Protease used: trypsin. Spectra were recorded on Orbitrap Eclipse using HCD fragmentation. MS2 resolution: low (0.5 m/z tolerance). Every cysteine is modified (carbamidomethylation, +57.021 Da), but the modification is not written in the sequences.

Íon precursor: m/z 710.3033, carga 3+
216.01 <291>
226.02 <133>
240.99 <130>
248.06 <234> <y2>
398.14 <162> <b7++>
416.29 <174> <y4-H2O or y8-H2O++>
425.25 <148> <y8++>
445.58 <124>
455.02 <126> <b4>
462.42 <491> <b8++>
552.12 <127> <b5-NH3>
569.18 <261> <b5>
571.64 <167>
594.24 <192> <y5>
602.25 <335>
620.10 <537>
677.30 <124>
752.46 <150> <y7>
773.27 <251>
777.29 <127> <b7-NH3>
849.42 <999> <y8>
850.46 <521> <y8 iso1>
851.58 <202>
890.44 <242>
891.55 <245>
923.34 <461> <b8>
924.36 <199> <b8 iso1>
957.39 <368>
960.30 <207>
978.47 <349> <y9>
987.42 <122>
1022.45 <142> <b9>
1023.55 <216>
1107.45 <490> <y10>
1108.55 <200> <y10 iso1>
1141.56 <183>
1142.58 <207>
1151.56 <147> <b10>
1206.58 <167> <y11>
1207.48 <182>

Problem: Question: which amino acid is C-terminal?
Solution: K, lysine.

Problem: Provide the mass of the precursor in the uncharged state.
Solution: 2127.888 Da, calculated as (m/z − 1.00728) × 3.

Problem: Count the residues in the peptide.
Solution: It contains 19 residues.

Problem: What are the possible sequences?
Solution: EGHMNPQEVEEPSACADTK (almost certain)

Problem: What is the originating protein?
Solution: Dystonin (DST, Q03001), residues 3154 to 3172.

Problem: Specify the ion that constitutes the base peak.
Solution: For m/z 849.42, the assignment is y8: the last 8 residues (PSACADTK), charge 1+.